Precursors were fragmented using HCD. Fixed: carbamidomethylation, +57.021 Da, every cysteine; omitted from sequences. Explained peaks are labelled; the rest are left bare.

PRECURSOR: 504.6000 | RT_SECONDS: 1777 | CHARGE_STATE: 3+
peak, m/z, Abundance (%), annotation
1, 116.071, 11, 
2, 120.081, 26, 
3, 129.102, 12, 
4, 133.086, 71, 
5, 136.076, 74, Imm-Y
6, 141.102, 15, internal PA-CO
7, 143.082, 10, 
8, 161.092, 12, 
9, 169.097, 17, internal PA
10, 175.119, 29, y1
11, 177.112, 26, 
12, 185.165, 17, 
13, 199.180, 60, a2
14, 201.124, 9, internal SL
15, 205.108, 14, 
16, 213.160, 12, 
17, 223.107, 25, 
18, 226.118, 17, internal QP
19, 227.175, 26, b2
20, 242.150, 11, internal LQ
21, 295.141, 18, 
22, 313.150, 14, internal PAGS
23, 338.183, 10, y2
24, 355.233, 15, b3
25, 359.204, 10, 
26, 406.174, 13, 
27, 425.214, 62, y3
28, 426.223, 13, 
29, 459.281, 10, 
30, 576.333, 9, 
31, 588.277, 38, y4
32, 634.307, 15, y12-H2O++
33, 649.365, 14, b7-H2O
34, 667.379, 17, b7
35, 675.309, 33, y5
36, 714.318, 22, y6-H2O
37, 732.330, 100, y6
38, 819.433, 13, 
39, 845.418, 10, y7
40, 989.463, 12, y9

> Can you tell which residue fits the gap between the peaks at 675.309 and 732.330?
The separation is 57.021, consistent with glycine (G) at residue mass 57.021.

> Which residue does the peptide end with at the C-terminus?
Arginine (R)

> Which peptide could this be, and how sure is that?
LLQPAGSLGSYSYR - 0.99

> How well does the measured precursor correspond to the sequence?
Against the calculated m/z of 504.5999, the error is +0.1 ppm.

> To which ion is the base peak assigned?
The signal at m/z 732.330 is annotated y6: the last 6 residues (GSYSYR), charge 1+.

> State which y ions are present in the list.
y1, y2, y3, y4, y5, y6, y7 and y9.

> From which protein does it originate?
Prostaglandin-H2 D-isomerase (PTGDS, P41222), residues 95 to 108.